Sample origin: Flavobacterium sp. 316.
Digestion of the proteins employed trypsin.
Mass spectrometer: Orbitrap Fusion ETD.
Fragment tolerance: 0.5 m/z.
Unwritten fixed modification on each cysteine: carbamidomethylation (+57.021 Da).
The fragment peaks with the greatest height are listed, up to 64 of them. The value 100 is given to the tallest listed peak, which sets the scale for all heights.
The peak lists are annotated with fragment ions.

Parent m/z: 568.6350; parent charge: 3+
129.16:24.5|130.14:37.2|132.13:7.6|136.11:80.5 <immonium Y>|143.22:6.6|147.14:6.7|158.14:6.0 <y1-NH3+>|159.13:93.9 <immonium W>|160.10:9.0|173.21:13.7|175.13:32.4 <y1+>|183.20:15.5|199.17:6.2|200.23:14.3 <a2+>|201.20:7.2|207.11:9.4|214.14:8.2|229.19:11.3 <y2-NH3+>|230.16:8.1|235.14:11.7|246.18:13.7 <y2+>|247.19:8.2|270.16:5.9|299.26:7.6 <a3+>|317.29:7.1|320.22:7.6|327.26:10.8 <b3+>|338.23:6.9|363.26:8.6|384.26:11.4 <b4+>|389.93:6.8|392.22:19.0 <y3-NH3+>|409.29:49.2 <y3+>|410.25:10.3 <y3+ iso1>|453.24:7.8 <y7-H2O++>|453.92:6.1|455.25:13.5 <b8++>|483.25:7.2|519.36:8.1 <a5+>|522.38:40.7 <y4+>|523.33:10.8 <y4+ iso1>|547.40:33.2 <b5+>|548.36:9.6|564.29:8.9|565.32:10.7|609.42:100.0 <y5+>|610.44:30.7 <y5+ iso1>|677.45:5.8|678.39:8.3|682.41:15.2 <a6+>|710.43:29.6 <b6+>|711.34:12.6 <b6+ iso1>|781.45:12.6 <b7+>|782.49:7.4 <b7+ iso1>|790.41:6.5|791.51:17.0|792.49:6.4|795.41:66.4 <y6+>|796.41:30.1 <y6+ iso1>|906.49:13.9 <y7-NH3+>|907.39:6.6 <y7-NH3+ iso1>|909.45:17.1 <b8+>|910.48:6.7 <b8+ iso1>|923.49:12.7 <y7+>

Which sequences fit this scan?
KVVGYYAQWSIYAR (0.99)